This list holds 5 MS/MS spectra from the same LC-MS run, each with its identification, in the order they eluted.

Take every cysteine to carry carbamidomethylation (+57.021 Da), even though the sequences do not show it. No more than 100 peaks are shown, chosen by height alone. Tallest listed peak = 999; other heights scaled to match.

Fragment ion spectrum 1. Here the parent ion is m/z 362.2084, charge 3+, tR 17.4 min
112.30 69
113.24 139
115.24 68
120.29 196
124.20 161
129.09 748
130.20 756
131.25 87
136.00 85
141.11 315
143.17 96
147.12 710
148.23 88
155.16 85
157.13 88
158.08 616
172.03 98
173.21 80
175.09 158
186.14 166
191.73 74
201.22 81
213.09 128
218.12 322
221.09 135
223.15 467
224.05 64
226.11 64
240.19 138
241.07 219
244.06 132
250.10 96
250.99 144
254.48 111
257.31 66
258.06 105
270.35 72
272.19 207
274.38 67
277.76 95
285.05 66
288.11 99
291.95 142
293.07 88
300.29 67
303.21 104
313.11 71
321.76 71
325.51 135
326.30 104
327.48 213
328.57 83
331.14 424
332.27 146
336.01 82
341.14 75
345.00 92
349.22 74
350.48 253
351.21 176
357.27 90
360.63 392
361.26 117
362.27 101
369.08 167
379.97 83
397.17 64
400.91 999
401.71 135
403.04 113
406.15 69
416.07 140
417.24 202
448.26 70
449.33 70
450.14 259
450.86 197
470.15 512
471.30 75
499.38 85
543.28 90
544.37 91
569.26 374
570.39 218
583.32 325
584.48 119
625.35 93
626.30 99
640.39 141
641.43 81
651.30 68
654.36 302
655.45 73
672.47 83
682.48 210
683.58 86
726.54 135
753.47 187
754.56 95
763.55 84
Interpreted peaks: y1+ (147.12), y2+ (218.12), y3+ (331.14), y5+ (543.28), y6++ (350.48), y7++ (400.91), b2+ (186.14), b3+ (285.05), b9++ (470.15), y1-H2O+ (129.09), y3-H2O+ (313.11), a2+ (158.08)
Rank 1: NAVTRPDLAK (almost certain)
Bonds covered: 7 of 9; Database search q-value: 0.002

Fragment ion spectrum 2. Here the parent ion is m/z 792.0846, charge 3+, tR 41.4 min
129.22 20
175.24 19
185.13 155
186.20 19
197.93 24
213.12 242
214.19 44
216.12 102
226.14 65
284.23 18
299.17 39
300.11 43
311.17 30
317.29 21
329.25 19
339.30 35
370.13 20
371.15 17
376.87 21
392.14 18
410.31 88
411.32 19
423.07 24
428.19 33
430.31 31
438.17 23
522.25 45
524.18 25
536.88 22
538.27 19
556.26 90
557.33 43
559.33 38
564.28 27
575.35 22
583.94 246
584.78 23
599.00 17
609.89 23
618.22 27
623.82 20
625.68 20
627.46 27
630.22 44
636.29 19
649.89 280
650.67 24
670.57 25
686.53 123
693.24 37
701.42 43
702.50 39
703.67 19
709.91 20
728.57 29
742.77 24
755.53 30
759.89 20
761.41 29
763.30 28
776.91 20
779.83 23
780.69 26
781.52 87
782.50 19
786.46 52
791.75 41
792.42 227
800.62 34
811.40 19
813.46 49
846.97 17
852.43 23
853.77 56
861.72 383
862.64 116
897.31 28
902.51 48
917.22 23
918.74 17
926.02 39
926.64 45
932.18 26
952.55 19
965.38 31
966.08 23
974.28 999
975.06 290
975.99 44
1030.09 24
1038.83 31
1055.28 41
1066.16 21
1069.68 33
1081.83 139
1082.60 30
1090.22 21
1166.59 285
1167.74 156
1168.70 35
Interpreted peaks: y4+ (430.31), y4++ (216.12), y5+ (559.33), y6+ (630.22), y7+ (701.42), y11+ (1069.68), y12+ (1166.59), y12++ (583.94), y16++ (755.53), y18++ (861.72), y21++ (974.28), y21+++ (649.89), y23++ (1081.83), b2+ (213.12), b3+ (300.11), b4+ (428.19), y22-H2O+++ (686.53), b4-H2O+ (410.31), b6-H2O+ (564.28), a2+ (185.13), b4-H2O+ isotope (411.32), y12+ isotope (1167.74)
Rank 1: VLSQPGAPDASGKPPATVAAETPGR (almost certain)
Bonds covered: 11 of 24; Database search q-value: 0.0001

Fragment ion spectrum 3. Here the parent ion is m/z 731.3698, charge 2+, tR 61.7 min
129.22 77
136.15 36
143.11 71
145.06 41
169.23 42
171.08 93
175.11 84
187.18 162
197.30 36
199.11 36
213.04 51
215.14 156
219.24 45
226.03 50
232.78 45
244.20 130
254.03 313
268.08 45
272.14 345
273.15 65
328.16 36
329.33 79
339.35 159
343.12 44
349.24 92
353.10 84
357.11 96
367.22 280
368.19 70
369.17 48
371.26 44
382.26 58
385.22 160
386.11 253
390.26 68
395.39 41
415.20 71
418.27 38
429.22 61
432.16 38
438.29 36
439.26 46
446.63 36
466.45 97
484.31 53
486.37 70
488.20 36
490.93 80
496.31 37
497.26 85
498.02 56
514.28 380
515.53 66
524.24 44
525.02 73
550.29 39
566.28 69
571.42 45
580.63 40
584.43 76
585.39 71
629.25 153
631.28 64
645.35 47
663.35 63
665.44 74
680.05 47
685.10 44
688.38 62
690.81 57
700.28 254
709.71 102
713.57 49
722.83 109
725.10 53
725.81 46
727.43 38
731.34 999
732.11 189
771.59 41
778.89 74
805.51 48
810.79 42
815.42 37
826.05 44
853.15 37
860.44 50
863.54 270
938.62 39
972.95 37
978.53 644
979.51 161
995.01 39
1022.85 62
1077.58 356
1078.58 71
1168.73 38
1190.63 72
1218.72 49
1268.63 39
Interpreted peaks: y1+ (175.11), y4+ (386.11), y5+ (514.28), y6+ (629.25), y7+ (700.28), y8+ (863.54), y8++ (432.16), y9+ (978.53), y10+ (1077.58), y11+ (1190.63), b2+ (171.08), b3+ (272.14), b4+ (385.22), b5+ (484.31), y2-NH3+ (215.14), y5-H2O+ (496.31), y5-NH3+ (497.26), b3-H2O+ (254.03), b4-H2O+ (367.22), b8-H2O+ (815.42), a2+ (143.11), a3+ (244.20), a6+ (571.42), a8+ (805.51), imm Y (136.15), y9+ isotope (979.51), y10+ isotope (1078.58)
Rank 1: GLTLVDYADQGPGR (almost certain)
Bonds covered: 10 of 13; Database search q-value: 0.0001

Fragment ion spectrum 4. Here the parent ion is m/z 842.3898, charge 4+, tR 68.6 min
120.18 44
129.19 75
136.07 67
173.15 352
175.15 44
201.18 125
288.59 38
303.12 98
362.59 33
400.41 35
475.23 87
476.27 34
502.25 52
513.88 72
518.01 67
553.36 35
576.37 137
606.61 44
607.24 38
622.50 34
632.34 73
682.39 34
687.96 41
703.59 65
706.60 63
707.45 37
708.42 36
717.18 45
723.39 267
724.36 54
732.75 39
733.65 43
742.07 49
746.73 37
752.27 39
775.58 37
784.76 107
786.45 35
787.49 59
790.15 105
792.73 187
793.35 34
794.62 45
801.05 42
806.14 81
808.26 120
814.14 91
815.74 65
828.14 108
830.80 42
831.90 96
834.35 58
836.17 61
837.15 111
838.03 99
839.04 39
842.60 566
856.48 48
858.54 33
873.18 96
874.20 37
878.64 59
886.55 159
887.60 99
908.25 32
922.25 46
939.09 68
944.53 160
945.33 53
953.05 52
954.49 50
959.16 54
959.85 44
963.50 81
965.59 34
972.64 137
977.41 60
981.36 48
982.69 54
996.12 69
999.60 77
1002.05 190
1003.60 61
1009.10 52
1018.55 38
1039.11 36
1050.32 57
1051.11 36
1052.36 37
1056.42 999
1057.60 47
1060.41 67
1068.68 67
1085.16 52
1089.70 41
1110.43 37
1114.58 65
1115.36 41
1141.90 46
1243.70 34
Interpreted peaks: y1+ (175.15), y3+ (303.12), y5+ (475.23), y6+ (576.37), y7+ (723.39), y8+ (886.55), y9+ (999.60), y10+ (1114.58), y25+++ (1002.05), y26+++ (1056.42), b2+ (201.18), b13++ (814.14), b19+++ (790.15), b20+++ (828.14), b16-H2O++ (972.64), a2+ (173.15), imm F (120.18), imm Y (136.07), y5+ isotope (476.27), y7+ isotope (724.36)
Rank 1: TVYGDHERFEQTYFSTYKDLYFTGDGAR (almost certain)
Bonds covered: 11 of 27; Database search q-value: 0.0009

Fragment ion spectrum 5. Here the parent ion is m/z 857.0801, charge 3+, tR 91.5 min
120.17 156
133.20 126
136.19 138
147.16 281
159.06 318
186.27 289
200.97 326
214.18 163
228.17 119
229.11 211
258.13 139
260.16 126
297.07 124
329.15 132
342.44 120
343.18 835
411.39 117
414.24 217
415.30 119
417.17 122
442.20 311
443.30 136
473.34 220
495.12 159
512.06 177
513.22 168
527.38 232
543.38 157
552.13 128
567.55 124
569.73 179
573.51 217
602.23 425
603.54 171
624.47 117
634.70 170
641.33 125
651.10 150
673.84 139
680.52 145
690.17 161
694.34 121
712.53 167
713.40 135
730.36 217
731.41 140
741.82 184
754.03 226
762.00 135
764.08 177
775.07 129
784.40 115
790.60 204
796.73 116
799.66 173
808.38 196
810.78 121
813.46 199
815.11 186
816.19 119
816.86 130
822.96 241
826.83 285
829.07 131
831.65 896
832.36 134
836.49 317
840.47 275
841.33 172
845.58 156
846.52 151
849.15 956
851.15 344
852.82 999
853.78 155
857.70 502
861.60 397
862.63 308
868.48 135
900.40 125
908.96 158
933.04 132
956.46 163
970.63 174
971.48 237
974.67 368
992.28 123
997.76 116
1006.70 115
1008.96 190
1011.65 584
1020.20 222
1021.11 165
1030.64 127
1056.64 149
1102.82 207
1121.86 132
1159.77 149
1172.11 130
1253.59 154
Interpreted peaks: y1+ (147.16), y2+ (260.16), y6+ (602.23), y7+ (730.36), y8+ (861.60), y9+ (974.67), y10+ (1102.82), y11+ (1159.77), y14++ (775.07), b2+ (229.11), b3+ (343.18), b4+ (442.20), b6+ (641.33), b7-NH3+ (784.40), b8-H2O+ (840.47), a2+ (200.97), b18++ or y18-H2O++ (1020.20), precursor-H2O+++ (851.15), imm Y (136.19), b8-H2O+ isotope (841.33)
Rank 1: DLNVAQCGYCQTGQIMQAASLLK (almost certain)
Bonds covered: 13 of 22; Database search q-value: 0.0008

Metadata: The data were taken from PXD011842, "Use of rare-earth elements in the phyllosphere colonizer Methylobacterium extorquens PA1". The biological material was derived from Methylorubrum extorquens PA1. The sample: strain: PA1; material: bacterial cells; setting: in planta (Arabidopsis thaliana phyllosphere). Enzyme: trypsin. Instrument: Orbitrap Fusion; fragmentation: HCD. Fragment m/z values are accurate only to about 0.5.